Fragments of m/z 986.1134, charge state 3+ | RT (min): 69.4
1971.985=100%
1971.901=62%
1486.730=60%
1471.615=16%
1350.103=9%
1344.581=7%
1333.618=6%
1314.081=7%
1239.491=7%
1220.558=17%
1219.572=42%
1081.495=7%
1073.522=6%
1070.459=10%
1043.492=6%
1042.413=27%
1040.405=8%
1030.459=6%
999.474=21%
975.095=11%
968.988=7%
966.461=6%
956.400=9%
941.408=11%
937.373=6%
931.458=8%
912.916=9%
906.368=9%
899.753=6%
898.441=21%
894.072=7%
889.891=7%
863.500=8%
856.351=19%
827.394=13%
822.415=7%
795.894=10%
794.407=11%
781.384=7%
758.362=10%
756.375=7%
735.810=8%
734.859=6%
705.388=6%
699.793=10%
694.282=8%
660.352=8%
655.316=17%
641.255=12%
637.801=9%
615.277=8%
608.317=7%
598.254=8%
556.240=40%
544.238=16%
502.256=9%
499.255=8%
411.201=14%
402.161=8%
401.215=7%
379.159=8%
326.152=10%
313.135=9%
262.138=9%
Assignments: 262.138 y2, 556.240 y4, 655.316 y5, 756.375 y6, 827.394 y7, 898.441 y8, 999.474 y9, 1219.572 y11, 1486.730 y14, 1314.081 y24²⁺, 544.238 b6, 615.277 b7, 941.408 b9, 734.859 y14-H2O²⁺, 1081.495 y20-NH3²⁺, 411.201 b5-H2O, 598.254 b7-NH3, 402.161 ADNT internal
Peptide call: GNASVN(deam)AYYQADNTPVAGYTAATVYMDK
Probability: 0.85
Alternative assignments: GN(deam)ASVNAYYQADNTPVAGYTAATVYMDK (0.05)
These differ only in where the modification sits.
Modifications: deamidation on N6
Monoisotopic mass: 2955.3233 Da
Backbone bonds with an ion: 13 of 27
Protein: TonB-dependent Receptor Plug Domain (SAMN05444388_10978, A0A1M5S0F2)
Location: 766-793
Species: Flavobacterium johnsoniae
Order taken from the database: G1-S4, V5-N6, Q10-T14, P15-A17, G18-Y19, Y25-M26, D27-K28

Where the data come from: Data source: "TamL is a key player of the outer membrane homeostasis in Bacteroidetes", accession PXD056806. Sample organism: Flavobacterium johnsoniae. Conditions of this sample: medium: CYE medium. Digestion enzyme: trypsin. Mass spectrometer: timsTOF Pro.